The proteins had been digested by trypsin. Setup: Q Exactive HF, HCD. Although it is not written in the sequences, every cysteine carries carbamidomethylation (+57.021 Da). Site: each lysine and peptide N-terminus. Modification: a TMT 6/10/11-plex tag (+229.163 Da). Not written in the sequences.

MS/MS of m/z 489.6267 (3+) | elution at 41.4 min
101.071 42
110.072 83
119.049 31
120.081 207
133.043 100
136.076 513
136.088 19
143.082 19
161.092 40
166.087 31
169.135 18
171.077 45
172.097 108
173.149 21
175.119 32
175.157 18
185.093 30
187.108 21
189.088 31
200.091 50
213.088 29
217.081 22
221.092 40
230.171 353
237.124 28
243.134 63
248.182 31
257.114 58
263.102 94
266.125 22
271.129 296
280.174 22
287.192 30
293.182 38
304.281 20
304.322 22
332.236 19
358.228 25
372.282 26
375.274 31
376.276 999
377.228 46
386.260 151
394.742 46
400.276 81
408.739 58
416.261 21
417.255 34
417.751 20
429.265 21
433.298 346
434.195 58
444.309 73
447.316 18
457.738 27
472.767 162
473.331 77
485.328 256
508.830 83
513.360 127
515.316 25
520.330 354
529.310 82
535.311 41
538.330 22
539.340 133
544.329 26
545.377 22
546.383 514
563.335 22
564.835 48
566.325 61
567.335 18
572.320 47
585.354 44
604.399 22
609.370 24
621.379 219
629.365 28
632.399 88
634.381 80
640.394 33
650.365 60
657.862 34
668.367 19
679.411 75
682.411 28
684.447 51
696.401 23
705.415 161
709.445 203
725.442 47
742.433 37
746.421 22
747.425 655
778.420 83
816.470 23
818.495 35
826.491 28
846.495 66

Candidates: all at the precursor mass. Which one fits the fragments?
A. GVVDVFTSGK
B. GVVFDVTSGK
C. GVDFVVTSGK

GVVFDVTSGK (B). In terms of matched b and y ions, the counts are 8 for A, 10 for B and 8 for C.

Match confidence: 0.99
Fragment assignments: y1 376.276, y2 433.298, y3 520.330, y4 621.379, b1 287.192, b2 386.260, b3 485.328, b4 632.399, b5 747.425, b6 846.495, a4 604.399, a6 818.495, imm. F 120.081, intact tag 230.171